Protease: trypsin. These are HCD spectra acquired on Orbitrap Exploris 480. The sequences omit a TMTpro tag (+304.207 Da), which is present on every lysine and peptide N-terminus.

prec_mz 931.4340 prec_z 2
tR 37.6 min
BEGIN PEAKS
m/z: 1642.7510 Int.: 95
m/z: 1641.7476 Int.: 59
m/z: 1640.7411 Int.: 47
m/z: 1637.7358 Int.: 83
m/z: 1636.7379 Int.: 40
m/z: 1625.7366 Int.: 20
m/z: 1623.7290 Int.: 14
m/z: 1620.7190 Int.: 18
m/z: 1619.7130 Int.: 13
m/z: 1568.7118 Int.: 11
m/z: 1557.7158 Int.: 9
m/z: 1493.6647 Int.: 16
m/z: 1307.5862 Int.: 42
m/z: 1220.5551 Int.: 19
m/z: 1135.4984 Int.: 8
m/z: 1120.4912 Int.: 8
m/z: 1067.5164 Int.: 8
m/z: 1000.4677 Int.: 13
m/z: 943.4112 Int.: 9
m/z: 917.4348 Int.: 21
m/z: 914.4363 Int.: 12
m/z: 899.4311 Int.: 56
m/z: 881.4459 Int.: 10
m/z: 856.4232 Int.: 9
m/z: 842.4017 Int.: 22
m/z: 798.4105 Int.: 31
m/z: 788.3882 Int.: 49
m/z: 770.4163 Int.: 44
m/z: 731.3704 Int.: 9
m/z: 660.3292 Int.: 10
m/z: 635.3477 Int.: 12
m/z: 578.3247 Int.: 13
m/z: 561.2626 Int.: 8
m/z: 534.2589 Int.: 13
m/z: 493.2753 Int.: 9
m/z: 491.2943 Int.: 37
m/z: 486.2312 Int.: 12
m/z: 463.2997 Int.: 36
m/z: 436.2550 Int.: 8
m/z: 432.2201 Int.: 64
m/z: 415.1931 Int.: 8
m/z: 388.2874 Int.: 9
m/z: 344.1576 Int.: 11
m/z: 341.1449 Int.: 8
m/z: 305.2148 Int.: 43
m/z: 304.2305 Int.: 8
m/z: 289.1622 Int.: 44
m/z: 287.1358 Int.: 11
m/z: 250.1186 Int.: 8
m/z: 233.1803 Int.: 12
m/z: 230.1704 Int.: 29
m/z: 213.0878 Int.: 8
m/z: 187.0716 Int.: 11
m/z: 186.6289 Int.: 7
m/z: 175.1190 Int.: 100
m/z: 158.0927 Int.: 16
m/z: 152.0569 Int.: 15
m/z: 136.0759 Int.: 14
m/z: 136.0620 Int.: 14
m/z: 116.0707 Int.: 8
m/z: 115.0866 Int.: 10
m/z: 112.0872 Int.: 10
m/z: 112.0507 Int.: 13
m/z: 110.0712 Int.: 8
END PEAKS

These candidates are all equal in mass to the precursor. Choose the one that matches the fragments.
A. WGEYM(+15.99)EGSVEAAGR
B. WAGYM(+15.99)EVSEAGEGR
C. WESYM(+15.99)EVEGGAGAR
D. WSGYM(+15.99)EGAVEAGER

Candidate D. Looking at matched b and y ions, we get 2 for A, 2 for B, 2 for C and 11 for D.

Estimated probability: 0.99
Peak annotations: 175.1190 y1 +R, 432.2201 y4 +AGE, 561.2626 y5 +E, 660.3292 y6 +V, 731.3704 y7 +A, 788.3882 y8 +G, 917.4348 y9 +E, 491.2943 b1 +W, 578.3247 b2 +S, 635.3477 b3 +G, 798.4105 b4 +Y, 158.0927 y1-NH3, 287.1358 y2-NH3, 344.1576 y3-NH3, 415.1931 y4-NH3, 1000.4677 y10-CH4SO, 1220.5551 y12-CH4SO, 1307.5862 y13-CH4SO, 881.4459 b5-CH4SO, 1067.5164 b7-CH4SO, 463.2997 a1, 770.4163 a4, 112.0872 Imm-R-NH3, 136.0759 Imm-Y, 305.2148 tag ion